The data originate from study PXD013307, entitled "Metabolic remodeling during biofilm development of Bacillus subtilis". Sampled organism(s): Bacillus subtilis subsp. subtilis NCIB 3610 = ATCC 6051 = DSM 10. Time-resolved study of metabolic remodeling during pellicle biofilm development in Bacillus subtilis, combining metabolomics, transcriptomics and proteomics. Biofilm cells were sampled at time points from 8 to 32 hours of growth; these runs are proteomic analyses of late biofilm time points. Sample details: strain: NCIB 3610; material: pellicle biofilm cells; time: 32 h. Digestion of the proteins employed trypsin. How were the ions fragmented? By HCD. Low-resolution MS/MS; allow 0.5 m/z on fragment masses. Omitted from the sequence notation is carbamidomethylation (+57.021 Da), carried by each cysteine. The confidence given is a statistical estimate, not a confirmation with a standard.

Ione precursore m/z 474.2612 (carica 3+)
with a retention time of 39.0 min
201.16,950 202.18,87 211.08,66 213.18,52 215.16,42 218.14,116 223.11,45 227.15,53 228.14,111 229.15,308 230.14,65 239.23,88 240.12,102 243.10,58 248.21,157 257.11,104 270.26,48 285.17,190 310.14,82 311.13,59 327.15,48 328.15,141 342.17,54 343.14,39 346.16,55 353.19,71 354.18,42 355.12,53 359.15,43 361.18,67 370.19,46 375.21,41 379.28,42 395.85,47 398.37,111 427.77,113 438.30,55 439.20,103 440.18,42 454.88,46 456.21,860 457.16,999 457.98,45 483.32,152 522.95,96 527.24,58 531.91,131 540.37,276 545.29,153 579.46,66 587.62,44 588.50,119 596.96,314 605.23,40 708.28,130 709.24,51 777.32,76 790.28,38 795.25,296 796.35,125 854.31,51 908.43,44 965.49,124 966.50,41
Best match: no confident match
Measured neutral mass: 1419.762 Da